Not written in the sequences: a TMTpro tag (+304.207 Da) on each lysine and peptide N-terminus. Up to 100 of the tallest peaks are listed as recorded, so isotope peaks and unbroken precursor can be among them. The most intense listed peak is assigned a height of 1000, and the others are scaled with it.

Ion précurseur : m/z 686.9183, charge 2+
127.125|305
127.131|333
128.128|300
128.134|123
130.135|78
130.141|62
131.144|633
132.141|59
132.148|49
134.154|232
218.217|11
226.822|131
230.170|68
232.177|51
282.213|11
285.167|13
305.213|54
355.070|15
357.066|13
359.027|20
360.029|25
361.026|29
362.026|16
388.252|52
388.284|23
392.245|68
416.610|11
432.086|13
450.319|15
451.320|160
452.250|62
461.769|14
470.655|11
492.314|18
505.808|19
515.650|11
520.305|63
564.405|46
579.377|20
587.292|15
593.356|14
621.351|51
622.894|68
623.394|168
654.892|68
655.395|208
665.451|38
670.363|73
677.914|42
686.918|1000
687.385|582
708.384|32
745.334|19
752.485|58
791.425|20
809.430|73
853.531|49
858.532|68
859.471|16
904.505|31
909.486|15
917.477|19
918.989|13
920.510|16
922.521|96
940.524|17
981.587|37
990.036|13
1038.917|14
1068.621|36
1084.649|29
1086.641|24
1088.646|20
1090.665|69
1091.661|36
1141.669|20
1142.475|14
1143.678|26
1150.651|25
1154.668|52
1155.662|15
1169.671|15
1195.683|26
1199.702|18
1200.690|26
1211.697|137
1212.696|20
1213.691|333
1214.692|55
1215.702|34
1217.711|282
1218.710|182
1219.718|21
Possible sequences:
- SQTSTLK 0.99
Mods: only the fixed ones
Chemical formula: C47[13C]14H107N11[15N]4O19
Precursor mass error: +0.1 ppm
Intensity explained: 54%
Cleavages seen: 6 of 6
Precursor neutral mass: 1371.822 Da
Ions assigned:
m/z 127.125: tag reporter
m/z 127.131: tag reporter
m/z 128.128: tag reporter
m/z 128.134: tag reporter
m/z 130.135: tag reporter
m/z 130.141: tag reporter
m/z 131.144: tag reporter
m/z 132.141: tag reporter
m/z 132.148: tag reporter
m/z 134.154: tag reporter
m/z 305.213: cleaved tag
m/z 392.245: b1
m/z 451.320: y1
m/z 492.314: a2
m/z 520.305: b2
m/z 564.405: y2
m/z 593.356: a3
m/z 621.351: b3
m/z 665.451: y3
m/z 677.914: parent-H2O²⁺
m/z 686.918: parent²⁺
m/z 708.384: b4
m/z 752.485: y4
m/z 791.425: b5-H2O
m/z 809.430: b5
m/z 853.531: y5
m/z 904.505: b6-H2O
m/z 922.521: b6
m/z 981.587: y6

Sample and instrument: The digest was prepared with trypsin. Acquired on Orbitrap Fusion Lumos.